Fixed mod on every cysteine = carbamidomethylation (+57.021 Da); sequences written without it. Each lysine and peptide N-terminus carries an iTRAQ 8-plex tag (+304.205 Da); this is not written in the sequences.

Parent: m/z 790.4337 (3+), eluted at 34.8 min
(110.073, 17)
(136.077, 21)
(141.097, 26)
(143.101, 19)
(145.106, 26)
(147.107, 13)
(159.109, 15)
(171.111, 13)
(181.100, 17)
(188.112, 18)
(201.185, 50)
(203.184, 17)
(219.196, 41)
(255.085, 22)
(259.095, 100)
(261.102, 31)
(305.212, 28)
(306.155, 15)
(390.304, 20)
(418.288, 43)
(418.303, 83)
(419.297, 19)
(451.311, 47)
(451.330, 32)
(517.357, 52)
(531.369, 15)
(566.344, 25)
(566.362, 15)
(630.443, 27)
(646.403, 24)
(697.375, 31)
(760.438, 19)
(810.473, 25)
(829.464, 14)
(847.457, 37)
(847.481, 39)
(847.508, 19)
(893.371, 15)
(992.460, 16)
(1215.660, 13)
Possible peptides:
1. LIDNSPTTSVQVLMDK - 0.99
Intensity explained: 33%
Backbone bonds with an ion: 8 of 15
Observed mass: 2368.279 Da
Peak assignments: 418.303: b1, 451.311: y1, 847.481: b5, 697.375: y3, 305.212: whole tag, 810.473: y4, 566.344: y2, 646.403: b3, 390.304: a1, 760.438: b4, 829.464: b5-H2O, 1215.660: b9-H2O

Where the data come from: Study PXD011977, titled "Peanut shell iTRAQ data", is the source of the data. organism=Arachis hypogaea. Recorded for this sample: run type: fraction series; material: shell; extract: high-pH reversed-phase peptide fraction; itraq channels: mixed treatment conditions. The proteins were cleaved with trypsin. Data acquired on TripleTOF 5600.